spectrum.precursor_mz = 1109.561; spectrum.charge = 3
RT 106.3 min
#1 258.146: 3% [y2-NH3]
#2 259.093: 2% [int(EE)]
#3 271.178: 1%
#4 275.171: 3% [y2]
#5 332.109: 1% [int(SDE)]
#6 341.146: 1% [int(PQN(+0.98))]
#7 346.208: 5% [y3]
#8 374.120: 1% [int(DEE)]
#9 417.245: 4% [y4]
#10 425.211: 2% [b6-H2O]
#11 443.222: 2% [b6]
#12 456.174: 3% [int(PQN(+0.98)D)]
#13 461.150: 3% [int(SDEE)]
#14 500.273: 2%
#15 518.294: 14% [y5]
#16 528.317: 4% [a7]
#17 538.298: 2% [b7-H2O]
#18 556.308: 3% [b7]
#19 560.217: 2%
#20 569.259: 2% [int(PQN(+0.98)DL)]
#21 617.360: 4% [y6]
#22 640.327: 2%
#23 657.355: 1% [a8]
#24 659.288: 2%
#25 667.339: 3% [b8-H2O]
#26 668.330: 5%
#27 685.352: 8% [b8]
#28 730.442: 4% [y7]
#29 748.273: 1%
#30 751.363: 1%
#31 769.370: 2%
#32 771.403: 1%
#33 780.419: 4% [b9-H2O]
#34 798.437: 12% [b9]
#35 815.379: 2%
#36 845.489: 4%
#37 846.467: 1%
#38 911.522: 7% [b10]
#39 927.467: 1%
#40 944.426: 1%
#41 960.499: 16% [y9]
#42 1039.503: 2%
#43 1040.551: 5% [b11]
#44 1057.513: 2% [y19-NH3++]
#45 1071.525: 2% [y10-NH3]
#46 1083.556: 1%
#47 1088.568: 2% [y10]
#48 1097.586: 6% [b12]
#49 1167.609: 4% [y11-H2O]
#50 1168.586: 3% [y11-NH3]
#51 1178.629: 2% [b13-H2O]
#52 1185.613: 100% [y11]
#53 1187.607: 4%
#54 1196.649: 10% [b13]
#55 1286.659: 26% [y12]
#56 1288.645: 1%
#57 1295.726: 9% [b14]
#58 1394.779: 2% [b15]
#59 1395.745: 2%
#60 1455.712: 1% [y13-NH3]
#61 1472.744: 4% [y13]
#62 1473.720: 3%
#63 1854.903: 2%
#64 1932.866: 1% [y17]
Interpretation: AGGLSGIEIIEGVVVSDEEWTPQN(+0.98)DLVTAAQK
How sure: 85%
Alternative assignments: none of these (confidence 15%)
PTMs: deamidation on N24; Molecular formula: C145H232N36O53; Theoretical neutral mass: 3325.6565 Da; Share of listed intensity explained: 87%; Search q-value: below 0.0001; Protein match: AMP-dependent synthetase/ligase domain-containing protein (SMACR_01764, A0A8S9A0U6); Protein's organism: Sordaria macrospora; Measured neutral mass: 3325.661 Da

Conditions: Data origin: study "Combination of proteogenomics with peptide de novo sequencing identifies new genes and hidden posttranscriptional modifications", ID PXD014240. Organism(s): Sordaria macrospora. Sample details: strain: R19027 (wild type); genotype: wild type; genome: PRJNA391581; material: mycelium; time: 7 days; medium: BMM liquid medium; method: trypsin digestion, pH 8. Protein cleavage by trypsin.